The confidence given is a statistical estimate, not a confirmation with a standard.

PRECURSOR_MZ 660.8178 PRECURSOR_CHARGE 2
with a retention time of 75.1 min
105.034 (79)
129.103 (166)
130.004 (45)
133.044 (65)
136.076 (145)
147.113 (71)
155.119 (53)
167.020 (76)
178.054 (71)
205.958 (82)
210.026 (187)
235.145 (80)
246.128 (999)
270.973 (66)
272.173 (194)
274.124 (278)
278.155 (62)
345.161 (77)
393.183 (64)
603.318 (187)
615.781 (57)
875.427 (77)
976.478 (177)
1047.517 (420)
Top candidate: C[Carbamidomethyl]IATGTNPIDMK 0.99
Modified residues: carbamidomethylation on C1; Molecular formula: C54H93N15O19S2; Calculated mass: 1319.6214 Da; Precursor mass error: -0.2 ppm; Share of listed intensity explained: 70%; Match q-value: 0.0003; Residues whose order the peaks leave open: C1-I2, G5-N7, P8-I9
What each peak is: a2 = 246.128; y10 = 1047.517; b2 = 274.124; y5 = 603.318; y9 = 976.478; y1-H2O = 129.103; y8 = 875.427; b3 = 345.161; y1 = 147.113; a1 = 133.044; y3 = 393.183; y2 = 278.155

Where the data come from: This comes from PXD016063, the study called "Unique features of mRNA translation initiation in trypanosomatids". Organisms in this study: Leishmania tarentolae and Trypanosoma cruzi strain CL Brener. Proteins were digested with trypsin. Measured on Q Exactive.